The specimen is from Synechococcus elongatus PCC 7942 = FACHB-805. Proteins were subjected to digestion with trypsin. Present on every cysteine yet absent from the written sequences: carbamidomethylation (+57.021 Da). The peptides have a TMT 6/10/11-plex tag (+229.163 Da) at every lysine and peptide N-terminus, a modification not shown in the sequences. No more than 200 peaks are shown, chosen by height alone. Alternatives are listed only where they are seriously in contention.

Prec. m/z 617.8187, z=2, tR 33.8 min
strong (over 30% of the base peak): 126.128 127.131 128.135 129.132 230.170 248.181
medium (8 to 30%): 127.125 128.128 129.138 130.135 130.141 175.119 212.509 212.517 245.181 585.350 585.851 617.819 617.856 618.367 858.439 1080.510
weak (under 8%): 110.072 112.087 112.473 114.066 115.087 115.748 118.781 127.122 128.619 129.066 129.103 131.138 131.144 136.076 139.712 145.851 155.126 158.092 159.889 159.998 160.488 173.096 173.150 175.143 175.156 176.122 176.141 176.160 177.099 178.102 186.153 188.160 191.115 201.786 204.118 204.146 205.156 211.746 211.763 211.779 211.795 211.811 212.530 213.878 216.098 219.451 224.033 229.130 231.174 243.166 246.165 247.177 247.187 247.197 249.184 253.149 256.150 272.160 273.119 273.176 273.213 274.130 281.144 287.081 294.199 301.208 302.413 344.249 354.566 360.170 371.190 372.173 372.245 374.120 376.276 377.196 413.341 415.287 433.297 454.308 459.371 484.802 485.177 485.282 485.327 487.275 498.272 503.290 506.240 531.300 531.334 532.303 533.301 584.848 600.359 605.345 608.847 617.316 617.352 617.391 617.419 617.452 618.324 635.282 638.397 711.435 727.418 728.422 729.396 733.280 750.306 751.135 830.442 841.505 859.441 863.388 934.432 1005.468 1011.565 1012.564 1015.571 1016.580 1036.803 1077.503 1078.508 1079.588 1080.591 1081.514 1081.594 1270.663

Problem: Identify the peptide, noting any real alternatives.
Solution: AAIDEEMAR
Confidence in the match: 0.99
Competing matches: n/a

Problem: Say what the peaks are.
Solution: 112.087 is imm(R-NH3); 126.128 is tag reporter; 127.122 is tag reporter; 127.125 is tag reporter; 127.131 is tag reporter; 128.128 is tag reporter; 128.135 is tag reporter; 129.132 is tag reporter; 129.138 is tag reporter; 130.135 is tag reporter; 130.141 is tag reporter; 131.138 is tag reporter; 131.144 is tag reporter; 158.092 is y1-NH3; 175.119 is y1; 176.122 is y1 iso1; 229.130 is y2-NH3; 230.170 is cleaved tag; 231.174 is cleaved tag iso1; 273.213 is a1; 301.208 is b1; 344.249 is a2; 360.170 is y3-NH3; 372.245 is b2; 377.196 is y3; 485.327 is b3; 506.240 is y4; 600.359 is b4; 617.819 is prec(2+); 618.324 is prec(2+) iso1; 635.282 is y5; 729.396 is b5; 733.280 is y6-NH3; 750.306 is y6; 830.442 is a6; 858.439 is b6; 859.441 is b6 iso1; 863.388 is y7; 934.432 is y8

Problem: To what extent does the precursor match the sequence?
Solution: The calculated m/z is 617.8186, so the error is +0.2 ppm.

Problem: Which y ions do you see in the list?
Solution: y1, y3, y4, y5, y6, y7 and y8.